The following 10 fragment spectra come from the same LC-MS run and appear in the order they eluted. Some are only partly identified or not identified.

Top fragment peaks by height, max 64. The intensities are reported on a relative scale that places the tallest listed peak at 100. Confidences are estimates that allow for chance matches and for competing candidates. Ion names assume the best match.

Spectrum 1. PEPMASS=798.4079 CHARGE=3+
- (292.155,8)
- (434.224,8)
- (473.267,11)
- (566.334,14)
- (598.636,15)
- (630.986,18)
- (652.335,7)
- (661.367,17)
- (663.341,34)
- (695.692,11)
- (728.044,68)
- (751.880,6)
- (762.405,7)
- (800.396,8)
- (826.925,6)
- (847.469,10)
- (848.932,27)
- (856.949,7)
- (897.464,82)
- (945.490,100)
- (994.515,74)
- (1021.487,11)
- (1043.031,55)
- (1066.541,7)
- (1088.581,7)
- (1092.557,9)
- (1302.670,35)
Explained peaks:
  897.464 y18++
  994.515 y20++
  728.044 y22+++
  1043.031 y21++
  848.932 y17++
  695.692 y21+++
  1021.487 y11
  800.396 y16++
  434.224 y4
  1066.541 b22++
  762.405 y8
  751.880 y15++
Assignment: NPPPPPPPPPAK(+57.02)QGSDASAVATDK
Probability correct: 0.30

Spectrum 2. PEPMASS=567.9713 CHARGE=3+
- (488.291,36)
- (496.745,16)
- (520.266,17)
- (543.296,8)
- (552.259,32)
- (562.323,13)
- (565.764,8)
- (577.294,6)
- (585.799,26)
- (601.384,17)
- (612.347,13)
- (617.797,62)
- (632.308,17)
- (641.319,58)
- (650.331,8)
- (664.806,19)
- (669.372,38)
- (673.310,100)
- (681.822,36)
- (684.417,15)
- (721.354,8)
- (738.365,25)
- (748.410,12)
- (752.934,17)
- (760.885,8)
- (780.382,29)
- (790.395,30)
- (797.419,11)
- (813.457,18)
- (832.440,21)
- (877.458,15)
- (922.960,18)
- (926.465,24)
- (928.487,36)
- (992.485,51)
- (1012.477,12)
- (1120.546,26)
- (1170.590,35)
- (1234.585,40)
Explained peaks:
  673.310 y11-NH3++
  617.797 y10++
  992.485 y8
  1234.585 y10
  681.822 y11++
  928.487 y8-CH4SO
  488.291 y4
  1170.590 y10-CH4SO
  552.259 y9-NH3++
  585.799 y10-CH4SO++
  1120.546 y9
  738.365 y12++
  813.457 y7-CH4SO
  601.384 y5
  496.745 y8++
  684.417 y6-CH4SO
  877.458 y7
  748.410 y6
Assignment: LLIQNQDEM(+15.99)IK(+57.02)AGR
Probability correct: 0.75

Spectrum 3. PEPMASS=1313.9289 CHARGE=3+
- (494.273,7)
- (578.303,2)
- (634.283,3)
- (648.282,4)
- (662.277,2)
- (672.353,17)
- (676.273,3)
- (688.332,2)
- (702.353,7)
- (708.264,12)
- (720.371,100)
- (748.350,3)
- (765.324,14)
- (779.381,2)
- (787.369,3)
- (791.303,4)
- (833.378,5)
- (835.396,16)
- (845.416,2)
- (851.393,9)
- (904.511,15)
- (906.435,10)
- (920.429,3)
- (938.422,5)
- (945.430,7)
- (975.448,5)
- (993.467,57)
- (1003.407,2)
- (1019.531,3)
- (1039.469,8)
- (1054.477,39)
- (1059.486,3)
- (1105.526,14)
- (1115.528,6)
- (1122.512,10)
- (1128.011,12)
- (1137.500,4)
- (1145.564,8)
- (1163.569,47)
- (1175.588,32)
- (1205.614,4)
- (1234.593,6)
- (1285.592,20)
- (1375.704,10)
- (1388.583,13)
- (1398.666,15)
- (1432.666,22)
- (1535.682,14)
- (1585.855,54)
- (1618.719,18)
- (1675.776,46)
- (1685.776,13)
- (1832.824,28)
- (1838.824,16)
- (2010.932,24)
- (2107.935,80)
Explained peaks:
  720.371 y6
  2107.935 y20
  993.467 y9
  1163.569 y11
  1675.776 y16
  1054.477 y20++
  1832.824 b17
  1432.666 y14
  1285.592 b12
  1838.824 y17
  835.396 y7
  1398.666 b13
  1685.776 b16
  1128.011 y21++
  1122.512 b11
  906.435 y8
  851.393 b8
  1145.564 y11-H2O
  494.273 y4
  702.353 y6-H2O
  1234.593 y12
  938.422 b9
  833.378 b8-H2O
  975.448 y9-H2O
  920.429 b9-H2O
  676.273 PGDYGW internal
  578.303 b5
Assignment: YLGPFSGESPSYLTGEFPGDYGWD(-18.01)TAGLSADPETFAR
Probability correct: 0.75
Next best: YLGPFSGESPSYLTGEFPGDYGWDT(-18.01)AGLSADPETFAR 0.15
The site of the modification is ambiguous.

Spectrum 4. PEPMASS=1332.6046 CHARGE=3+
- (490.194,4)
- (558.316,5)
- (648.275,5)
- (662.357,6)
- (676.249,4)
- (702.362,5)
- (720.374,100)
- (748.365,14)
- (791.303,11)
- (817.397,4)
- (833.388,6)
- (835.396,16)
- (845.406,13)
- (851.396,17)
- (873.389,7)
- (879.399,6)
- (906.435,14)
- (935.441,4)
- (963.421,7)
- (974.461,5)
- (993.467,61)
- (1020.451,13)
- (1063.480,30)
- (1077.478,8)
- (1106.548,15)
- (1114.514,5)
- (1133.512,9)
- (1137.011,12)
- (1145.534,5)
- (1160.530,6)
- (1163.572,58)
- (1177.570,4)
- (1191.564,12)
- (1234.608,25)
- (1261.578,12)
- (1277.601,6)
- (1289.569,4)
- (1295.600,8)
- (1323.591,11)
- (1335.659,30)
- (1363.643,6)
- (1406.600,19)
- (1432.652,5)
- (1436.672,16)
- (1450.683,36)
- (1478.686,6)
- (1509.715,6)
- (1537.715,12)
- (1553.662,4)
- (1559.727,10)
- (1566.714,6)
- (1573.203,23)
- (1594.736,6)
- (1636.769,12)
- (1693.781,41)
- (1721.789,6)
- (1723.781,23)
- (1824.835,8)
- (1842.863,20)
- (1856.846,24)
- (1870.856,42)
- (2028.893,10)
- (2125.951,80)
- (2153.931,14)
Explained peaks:
  720.374 y6
  2125.951 y20
  993.467 y9
  1163.572 y11
  1870.856 b17
  1693.781 y16
  1450.683 y14
  1063.480 y20++
  1335.659 y13
  1234.608 y12
  1856.846 y17
  1723.781 b16
  1573.203 y29++
  1842.863 a17
  851.396 b8
  835.396 y7
  1436.672 b13
  1106.548 y10
  906.435 y8
  1137.011 y21++
  1636.769 y15
  1537.715 b14
  1323.591 b12
  2028.893 y19
  1295.600 a12
  1594.736 b15
  1160.530 b11
  833.388 b8-H2O
  702.362 y6-H2O
  490.194 PGDYG internal
Assignment: YLGPFSGEPPS(+27.99)YLTGEFPGDYGWDTAGLSADPETFAR
Probability correct: 0.80

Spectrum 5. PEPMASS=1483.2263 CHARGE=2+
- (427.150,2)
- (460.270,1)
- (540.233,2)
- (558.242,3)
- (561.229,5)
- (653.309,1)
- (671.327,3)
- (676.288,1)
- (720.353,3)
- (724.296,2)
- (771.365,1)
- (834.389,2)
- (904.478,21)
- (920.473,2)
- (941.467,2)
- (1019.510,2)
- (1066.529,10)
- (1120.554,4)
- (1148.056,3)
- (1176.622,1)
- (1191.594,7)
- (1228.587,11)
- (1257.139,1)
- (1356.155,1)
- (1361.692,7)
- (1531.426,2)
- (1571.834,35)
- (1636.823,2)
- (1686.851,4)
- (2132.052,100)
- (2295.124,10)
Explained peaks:
  2132.052 y21
  1571.834 y15
  904.478 y8
  2295.124 y22
  1066.529 y21++
  1361.692 y13
  1191.594 y11
  561.229 PGGSFD internal
  1686.851 y16
  1120.554 y10
  671.327 b6
  558.242 b5
  1148.056 y22++
  540.233 b5-H2O
  1019.510 y9
  834.389 b7
  427.150 b4-H2O
  653.309 b6-H2O
  460.270 y4
Assignment: EAEDLLYPGGSFDPLGLATDPEAFAELK
Probability correct: 0.90
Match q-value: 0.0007
Cleavage: one end was not made by the enzyme
Order not fixed by the main ion series: E1-L5, P8-F12, P14-L15, G16-L17, P21-F24, A25-K28

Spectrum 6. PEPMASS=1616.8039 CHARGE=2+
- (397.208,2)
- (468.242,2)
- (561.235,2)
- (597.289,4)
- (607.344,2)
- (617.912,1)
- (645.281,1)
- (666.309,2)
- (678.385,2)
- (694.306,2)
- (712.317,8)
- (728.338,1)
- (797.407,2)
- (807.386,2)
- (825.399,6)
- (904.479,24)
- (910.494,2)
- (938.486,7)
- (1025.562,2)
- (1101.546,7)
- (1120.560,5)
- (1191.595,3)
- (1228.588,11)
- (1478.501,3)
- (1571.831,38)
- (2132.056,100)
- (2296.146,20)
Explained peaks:
  2132.056 y21
  1571.831 y15
  904.479 y8
  712.317 b7
  1101.546 b10
  938.486 b9
  825.399 b8
  1120.560 y10
  597.289 b6
  1191.595 y11
  797.407 a8
  694.306 b7-H2O
  607.344 y5
  910.494 a9
  397.208 b4
  561.235 PGGSFD internal
  468.242 b5
  678.385 y6
  807.386 b8-H2O
Assignment: PLGEAEDLLYPGGSFDPLGLATDPEAFAELK
Probability correct: 0.90
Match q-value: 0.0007
Cleavage: one end was not made by the enzyme
Order not fixed by the main ion series: P1-E4, P11-D16, P17-L20, T22-D23, P24-E25, F27-K31

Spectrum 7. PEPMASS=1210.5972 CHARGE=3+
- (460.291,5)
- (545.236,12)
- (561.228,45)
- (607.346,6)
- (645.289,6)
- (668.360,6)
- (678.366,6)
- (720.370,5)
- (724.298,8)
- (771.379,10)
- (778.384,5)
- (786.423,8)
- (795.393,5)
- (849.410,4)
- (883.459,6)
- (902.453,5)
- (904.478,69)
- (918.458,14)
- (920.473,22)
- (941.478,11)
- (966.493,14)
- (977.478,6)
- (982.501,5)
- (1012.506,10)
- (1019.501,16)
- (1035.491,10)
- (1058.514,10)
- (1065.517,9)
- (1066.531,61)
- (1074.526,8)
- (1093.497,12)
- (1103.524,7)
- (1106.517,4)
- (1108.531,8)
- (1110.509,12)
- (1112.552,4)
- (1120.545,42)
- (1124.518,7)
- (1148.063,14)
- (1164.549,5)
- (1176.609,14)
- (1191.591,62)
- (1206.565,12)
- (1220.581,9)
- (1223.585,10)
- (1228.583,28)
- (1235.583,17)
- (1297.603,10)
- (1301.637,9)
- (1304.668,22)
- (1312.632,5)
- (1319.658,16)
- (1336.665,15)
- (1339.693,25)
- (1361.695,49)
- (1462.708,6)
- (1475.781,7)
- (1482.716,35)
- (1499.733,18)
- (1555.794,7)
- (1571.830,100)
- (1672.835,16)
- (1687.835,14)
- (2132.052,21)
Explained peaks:
  1571.830 y15
  904.478 y8
  1191.591 y11
  1066.531 y21++
  1361.695 y13
  561.228 PGGSFD internal
  1120.545 y10
  1482.716 y28-NH3++
  1304.668 y12
  2132.052 y21
  1019.501 y9
  1148.063 y22++
  786.423 y15++
  1103.524 y10-NH3
  645.289 PEAFAE internal
  607.346 y5
Assignment: VAGD(-18.01)GPLGESEDLLYPGGSFDPLGLATDPEAFAELK
Probability correct: 0.15
Next best: VAGDGPLGESED(-18.01)LLYPGGSFDPLGLATDPEAFAELK 0.10
The site of the modification is ambiguous.

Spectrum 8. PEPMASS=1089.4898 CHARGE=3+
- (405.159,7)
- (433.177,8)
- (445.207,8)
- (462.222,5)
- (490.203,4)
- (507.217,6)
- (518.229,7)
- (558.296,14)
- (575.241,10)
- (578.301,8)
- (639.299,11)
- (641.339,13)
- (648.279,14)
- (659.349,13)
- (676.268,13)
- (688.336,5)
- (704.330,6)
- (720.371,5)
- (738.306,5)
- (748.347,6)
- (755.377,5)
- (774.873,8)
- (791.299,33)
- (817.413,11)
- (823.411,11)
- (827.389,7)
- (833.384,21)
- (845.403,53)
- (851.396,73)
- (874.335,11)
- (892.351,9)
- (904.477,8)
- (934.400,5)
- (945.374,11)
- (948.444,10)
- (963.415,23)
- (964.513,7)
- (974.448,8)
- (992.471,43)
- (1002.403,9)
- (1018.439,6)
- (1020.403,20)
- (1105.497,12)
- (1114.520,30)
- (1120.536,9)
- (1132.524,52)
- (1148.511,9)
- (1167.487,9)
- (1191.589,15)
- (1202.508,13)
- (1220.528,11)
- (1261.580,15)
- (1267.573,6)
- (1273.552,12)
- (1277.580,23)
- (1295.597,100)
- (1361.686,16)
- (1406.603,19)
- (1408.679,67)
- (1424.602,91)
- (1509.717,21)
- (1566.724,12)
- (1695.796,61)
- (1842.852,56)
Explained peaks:
  1295.597 b12
  1424.602 y14
  851.396 b8
  1408.679 b13
  1695.796 b16
  1842.852 b17
  1132.524 b11
  1114.520 b11-H2O
  1277.580 b12-H2O
  1509.717 b14
  833.384 b8-H2O
  1406.603 y14-H2O
  558.296 PPSYL internal
  676.268 PGDYGW internal
  1566.724 b15
  948.444 b9
  445.207 PPSY internal
  578.301 b5
  704.330 b7-H2O
  462.222 y5
Assignment: YLGPFSGEPPSYLTGEFPGDYGWDTAGLSAD
Probability correct: 0.90
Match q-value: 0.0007
Cleavage: one end was not made by the enzyme
Order not fixed by the main ion series: Y1-F5, S6-E8, P10-S11, P18-A26, G27-D31

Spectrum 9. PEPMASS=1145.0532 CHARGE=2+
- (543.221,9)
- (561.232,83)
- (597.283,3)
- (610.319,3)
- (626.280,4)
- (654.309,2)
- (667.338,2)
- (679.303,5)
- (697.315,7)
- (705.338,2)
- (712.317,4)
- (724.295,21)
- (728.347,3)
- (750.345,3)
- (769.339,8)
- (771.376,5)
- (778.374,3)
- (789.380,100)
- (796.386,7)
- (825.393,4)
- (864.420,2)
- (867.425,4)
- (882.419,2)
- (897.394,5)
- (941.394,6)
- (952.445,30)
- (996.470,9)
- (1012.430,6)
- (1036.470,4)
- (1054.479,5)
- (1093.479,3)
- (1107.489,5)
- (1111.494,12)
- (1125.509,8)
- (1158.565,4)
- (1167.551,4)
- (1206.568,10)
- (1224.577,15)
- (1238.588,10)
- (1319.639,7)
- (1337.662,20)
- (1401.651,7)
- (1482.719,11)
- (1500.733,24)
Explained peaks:
  789.380 y8
  561.232 PGGSFD internal
  952.445 y9
  1500.733 b15
  1337.662 b14
  1224.577 b13
  1111.494 b12
  1482.719 b15-H2O
  1206.568 b13-H2O
  996.470 b11
  796.386 b9
  771.376 y8-H2O
  867.425 b10
  1093.479 b12-H2O
  610.319 b7
  778.374 b9-H2O
  667.338 b8
Assignment: VAGDGPLGEAEDLLYPGGSFDPL
Probability correct: 0.90
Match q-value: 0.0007
Cleavage: one end was not made by the enzyme
Order not fixed by the main ion series: V1-L7, P16-L23

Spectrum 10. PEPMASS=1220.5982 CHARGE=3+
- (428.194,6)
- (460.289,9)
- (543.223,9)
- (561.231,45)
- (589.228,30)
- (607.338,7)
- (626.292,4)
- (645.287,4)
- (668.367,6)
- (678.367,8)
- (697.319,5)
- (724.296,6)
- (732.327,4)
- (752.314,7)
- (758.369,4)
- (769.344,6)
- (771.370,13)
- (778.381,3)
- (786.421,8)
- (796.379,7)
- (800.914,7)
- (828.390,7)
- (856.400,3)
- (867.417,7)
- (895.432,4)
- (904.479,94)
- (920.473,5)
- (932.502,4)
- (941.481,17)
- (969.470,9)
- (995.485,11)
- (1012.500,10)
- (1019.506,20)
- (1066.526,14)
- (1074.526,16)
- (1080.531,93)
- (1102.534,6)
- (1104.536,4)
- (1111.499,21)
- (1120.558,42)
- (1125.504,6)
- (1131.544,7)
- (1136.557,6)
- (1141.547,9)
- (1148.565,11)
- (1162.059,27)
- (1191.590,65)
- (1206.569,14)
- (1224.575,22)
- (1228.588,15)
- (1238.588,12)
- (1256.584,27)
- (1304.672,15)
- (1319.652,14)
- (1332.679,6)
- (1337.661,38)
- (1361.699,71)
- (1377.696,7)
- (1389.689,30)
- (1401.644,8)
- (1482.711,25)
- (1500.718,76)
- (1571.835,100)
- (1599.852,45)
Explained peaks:
  1571.835 y15
  904.479 y8
  1080.531 y21++
  1500.718 b15
  1361.699 y13
  1191.590 y11
  1120.558 y10
  1337.661 b14
  589.228 PGGS(+27.99)FD internal
  1162.059 y22++
  1482.711 b15-H2O
  1224.575 b13
  1111.499 b12
  1019.506 y9
  1304.672 y12
  1319.652 b14-H2O
  1206.569 b13-H2O
  786.421 y15++
  796.379 b9
  607.338 y5
  867.417 b10
  1102.534 y10-H2O
  1332.679 y25++
  645.287 PEAFAE internal
  778.381 b9-H2O
Assignment: VAGDGPLGEAEDLLYPGGS(+27.99)FDPLGLATDPEAFAELK
Probability correct: 0.35

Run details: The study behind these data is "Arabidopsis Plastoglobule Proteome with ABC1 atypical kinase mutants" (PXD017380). Derived from Arabidopsis thaliana. Recorded for this sample: strain: Col-0; time: 2.5 weeks growth; medium: soil, 16 hour photoperiod. The digesting enzyme was trypsin. MS instrument: Q Exactive.